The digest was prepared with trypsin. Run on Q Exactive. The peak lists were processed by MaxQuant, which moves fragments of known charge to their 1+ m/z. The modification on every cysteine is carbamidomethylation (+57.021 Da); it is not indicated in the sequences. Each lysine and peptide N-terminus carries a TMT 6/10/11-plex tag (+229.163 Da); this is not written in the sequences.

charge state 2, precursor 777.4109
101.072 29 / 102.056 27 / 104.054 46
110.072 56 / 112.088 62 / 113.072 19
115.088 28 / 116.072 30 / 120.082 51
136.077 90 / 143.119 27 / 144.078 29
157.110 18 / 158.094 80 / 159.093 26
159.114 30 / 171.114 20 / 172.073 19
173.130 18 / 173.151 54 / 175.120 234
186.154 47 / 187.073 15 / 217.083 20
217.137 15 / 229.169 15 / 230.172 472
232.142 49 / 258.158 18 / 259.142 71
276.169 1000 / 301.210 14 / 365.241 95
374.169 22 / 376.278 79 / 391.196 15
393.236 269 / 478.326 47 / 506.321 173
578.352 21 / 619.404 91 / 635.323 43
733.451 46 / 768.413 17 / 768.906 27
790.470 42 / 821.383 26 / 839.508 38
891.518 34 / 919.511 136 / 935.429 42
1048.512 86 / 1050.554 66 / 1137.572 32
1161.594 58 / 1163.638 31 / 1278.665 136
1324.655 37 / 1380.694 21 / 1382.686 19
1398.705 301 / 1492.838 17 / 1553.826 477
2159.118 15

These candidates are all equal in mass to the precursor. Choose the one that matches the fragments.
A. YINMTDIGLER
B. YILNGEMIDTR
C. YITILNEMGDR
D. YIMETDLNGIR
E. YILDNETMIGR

Selected: B, YILNGEMIDTR.

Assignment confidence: 99%
Explained peaks: 175.120 = y1 | 276.169 = y2 | 391.196 = y3 | 635.323 = y5 | 821.383 = y7 | 935.429 = y8 | 1048.512 = y9 | 1161.594 = y10 | 393.236 = b1 | 506.321 = b2 | 619.404 = b3 | 733.451 = b4 | 790.470 = b5 | 919.511 = b6 | 1050.554 = b7 | 1163.638 = b8 | 1278.665 = b9 | 157.110 = y1-H2O | 158.094 = y1-NH3 | 258.158 = y2-H2O | 259.142 = y2-NH3 | 374.169 = y3-NH3 | 365.241 = a1 | 478.326 = a2 | 891.518 = a6 | 768.413 = precursor-H2O++ | 768.906 = precursor-NH3++ | 1553.826 = precursor | 144.078 = int(NG-CO) | 172.073 = int(NG) | 187.073 = int(GE) | 217.083 = int(DT) | 102.056 = imm. E | 104.054 = imm. M | 112.088 = imm. R-NH3 | 136.077 = imm. Y | 230.172 = tag ion